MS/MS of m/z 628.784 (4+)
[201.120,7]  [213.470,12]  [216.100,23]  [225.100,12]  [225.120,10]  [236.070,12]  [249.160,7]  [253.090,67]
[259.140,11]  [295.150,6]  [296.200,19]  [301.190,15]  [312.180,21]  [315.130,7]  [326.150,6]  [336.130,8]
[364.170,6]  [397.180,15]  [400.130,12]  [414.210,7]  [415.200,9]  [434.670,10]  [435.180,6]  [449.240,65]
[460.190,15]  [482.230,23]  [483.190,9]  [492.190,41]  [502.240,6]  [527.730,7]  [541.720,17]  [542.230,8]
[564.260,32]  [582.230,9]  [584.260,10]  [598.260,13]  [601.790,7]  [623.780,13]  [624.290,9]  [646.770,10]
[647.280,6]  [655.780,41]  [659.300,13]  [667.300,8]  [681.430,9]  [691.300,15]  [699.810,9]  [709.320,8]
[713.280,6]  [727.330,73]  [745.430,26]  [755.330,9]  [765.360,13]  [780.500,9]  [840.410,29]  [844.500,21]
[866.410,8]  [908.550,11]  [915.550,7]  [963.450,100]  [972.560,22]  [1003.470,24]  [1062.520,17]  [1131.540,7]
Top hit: DHM[Oxidation]VTMHDVLDAQYLYDHHR [0.90]; alternatively DHMVTM[Oxidation]HDVLDAQYLYDHHR [0.05]
The fragments leave the site open.
PTMs: oxidation on M3; Calculated monoisotopic mass: 2511.1060 Da; Cleavages seen: 14 of 19; Protein: H/ACA ribonucleoprotein complex subunit DKC1 (Dkc1, P40615); Protein's organism: Rattus norvegicus; Observed mass: 2511.107 Da
Annotated peaks under the best match:
[201.120,7](?)  [213.470,12](?)  [216.100,23](?)  [225.100,12](a2)  [225.120,10](y3++)  [236.070,12](?)  [249.160,7](?)  [253.090,67](b2)
[259.140,11](?)  [295.150,6](y2-NH3)  [296.200,19](?)  [301.190,15](?)  [312.180,21](y2)  [315.130,7](internal DAQ)  [326.150,6](?)  [336.130,8](b3-CH4SO)
[364.170,6](y5++)  [397.180,15](?)  [400.130,12](b3)  [414.210,7](?)  [415.200,9](?)  [434.670,10](b7++)  [435.180,6](?)  [449.240,65](y3)
[460.190,15](?)  [482.230,23](?)  [483.190,9](b8-H2O++)  [492.190,41](b8++)  [502.240,6](y7++)  [527.730,7](?)  [541.720,17](b9++)  [542.230,8](?)
[564.260,32](y4)  [582.230,9](b5-H2O)  [584.260,10](?)  [598.260,13](b10++)  [601.790,7](y9++)  [623.780,13](?)  [624.290,9](precursor-H2O++++)  [646.770,10](b11-H2O++)
[647.280,6](?)  [655.780,41](b11++)  [659.300,13](y10++)  [667.300,8](?)  [681.430,9](?)  [691.300,15](b12++)  [699.810,9](?)  [709.320,8](y5-H2O)
[713.280,6](b6-H2O)  [727.330,73](y5)  [745.430,26](?)  [755.330,9](b13++)  [765.360,13](?)  [780.500,9](?)  [840.410,29](y6)  [844.500,21](?)
[866.410,8](?)  [908.550,11](?)  [915.550,7](?)  [963.450,100](?)  [972.560,22](?)  [1003.470,24](y7)  [1062.520,17](?)  [1131.540,7](y8)

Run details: The sample was sourced from Rattus norvegicus. The peptides come from proteins digested with trypsin. Run on Q Exactive HF-X.